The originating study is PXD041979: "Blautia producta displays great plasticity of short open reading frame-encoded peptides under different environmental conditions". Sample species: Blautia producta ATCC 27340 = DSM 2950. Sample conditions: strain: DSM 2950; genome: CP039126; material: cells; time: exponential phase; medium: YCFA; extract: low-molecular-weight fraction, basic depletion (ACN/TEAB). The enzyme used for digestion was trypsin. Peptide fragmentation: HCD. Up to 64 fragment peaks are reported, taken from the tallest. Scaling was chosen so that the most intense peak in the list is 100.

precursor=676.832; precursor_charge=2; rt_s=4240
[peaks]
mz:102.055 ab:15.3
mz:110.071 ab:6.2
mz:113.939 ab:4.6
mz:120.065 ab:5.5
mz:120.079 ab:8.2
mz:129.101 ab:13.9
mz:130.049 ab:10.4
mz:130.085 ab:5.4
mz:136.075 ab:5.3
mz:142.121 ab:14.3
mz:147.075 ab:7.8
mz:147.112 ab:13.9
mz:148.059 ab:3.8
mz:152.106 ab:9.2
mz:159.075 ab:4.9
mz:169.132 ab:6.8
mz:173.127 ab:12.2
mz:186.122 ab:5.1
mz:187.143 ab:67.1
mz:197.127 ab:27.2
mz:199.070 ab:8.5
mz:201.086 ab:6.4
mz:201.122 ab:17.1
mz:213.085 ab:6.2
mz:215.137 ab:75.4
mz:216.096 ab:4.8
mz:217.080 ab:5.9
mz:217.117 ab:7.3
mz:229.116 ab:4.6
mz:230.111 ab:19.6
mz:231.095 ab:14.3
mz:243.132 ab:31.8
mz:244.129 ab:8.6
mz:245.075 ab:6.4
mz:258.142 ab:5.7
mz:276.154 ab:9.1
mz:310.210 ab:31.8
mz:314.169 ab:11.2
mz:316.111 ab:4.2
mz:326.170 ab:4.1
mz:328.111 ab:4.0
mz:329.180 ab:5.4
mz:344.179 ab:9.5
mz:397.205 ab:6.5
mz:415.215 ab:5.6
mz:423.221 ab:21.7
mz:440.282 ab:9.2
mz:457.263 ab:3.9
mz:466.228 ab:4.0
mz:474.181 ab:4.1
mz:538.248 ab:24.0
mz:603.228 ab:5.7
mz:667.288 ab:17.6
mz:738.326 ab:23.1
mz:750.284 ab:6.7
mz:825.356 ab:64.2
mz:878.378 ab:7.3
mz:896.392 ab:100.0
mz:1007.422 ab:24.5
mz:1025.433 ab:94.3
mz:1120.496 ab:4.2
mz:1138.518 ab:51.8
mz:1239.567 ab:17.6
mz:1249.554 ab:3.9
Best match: LTIEASAEDFEK
Match probability: 99%
Formula: C59H93N13O23
Cleavages seen: 11 of 11
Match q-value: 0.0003
Taxon: Blautia producta
Assignments:
147.112: y1
276.154: y2
423.221: y3
538.248: y4
667.288: y5
738.326: y6
825.356: y7
896.392: y8
1025.433: y9
1138.518: y10
1239.567: y11
215.137: b2
457.263: b4
129.101: y1-H2O
130.085: y1-NH3
258.142: y2-H2O
878.378: y8-H2O
1007.422: y9-H2O
197.127: b2-H2O
310.210: b3-H2O
187.143: a2
159.075: internal AS
201.086: internal EA
217.080: internal ED-CO
230.111: internal ASA
243.132: internal IE
245.075: internal ED
314.169: internal IEA
316.111: internal AED
326.170: internal TIE-H2O
344.179: internal TIE
415.215: internal TIEA
102.055: imm(E)
120.079: imm(F)